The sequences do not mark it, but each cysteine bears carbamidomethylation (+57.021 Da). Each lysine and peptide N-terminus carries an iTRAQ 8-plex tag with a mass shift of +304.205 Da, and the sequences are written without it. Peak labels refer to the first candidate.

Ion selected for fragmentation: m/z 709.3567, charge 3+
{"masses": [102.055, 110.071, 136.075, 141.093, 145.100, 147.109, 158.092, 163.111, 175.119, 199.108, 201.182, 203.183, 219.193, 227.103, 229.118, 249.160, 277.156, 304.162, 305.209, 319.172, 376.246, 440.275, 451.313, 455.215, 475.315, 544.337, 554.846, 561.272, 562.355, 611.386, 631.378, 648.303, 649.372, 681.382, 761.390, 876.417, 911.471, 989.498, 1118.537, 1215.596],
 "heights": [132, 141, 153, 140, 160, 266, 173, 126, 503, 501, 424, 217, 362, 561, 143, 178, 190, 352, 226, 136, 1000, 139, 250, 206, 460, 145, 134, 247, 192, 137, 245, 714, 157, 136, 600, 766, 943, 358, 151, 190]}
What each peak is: 376.246 (b1), 911.471 (b6), 876.417 (y8), 648.303 (y6), 761.390 (y7), 227.103 (int PE), 175.119 (y1), 199.108 (int PE-CO), 475.315 (b2), 989.498 (y9), 561.272 (y5), 631.378 (b4-H2O), 305.209 (tag ion), 455.215 (int DPEI), 562.355 (b3), 1215.596 (y11), 158.092 (y1-NH3), 649.372 (b4), 1118.537 (y10), 544.337 (b3-H2O), 229.118 (int ID), 319.172 (y3), 102.055 (E immonium)
Putative peptide: AVSSFDPEIDLSNQSGR
Estimated probability: 0.99
Modified residues: only the fixed ones; Chemical formula: C83[13C]7H144N25[15N]O33; Mass error: -5.2 ppm; Backbone bonds with an ion: 13 of 16; Precursor neutral mass: 2125.048 Da; Order taken from the database: F5-D6, N13-Q14, S15-G16

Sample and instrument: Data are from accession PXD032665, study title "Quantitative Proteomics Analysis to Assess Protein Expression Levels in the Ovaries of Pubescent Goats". Species: Capra hircus. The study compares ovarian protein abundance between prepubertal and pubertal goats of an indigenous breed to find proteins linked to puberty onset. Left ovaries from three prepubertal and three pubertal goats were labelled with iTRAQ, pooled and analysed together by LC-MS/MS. Proteins were subjected to digestion with trypsin. MS instrument: Q Exactive HF.